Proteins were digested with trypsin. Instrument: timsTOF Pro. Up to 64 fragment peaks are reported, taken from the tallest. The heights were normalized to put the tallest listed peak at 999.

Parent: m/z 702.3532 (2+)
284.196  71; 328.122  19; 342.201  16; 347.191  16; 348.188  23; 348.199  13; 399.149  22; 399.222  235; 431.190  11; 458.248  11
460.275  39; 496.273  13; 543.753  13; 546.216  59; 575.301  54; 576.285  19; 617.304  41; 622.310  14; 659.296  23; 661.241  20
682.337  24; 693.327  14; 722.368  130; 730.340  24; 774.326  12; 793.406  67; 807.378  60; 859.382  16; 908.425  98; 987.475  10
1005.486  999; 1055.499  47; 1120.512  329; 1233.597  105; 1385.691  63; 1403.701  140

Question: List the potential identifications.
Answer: GLLDPDAFDLAEK
Certainty: firm, 99%

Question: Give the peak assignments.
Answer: b3 (284.196), int LLD (342.201), y3 (347.191), int DPDA (399.149), b4 (399.222), int PDAF (431.190), y4 (460.275), b5 (496.273), int PDAFD (546.216), y5 (575.301), y11^2+ (617.304), b7 (682.337), y6 (722.368), y7 (793.406), y8 (908.425), y9-H2O (987.475), y9 (1005.486), y10 (1120.512), y11 (1233.597), parent (1403.701)

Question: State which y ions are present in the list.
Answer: y3, y4, y5, y6, y7, y8, y9, y10 and y11.

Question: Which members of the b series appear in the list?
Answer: b3, b4, b5 and b7.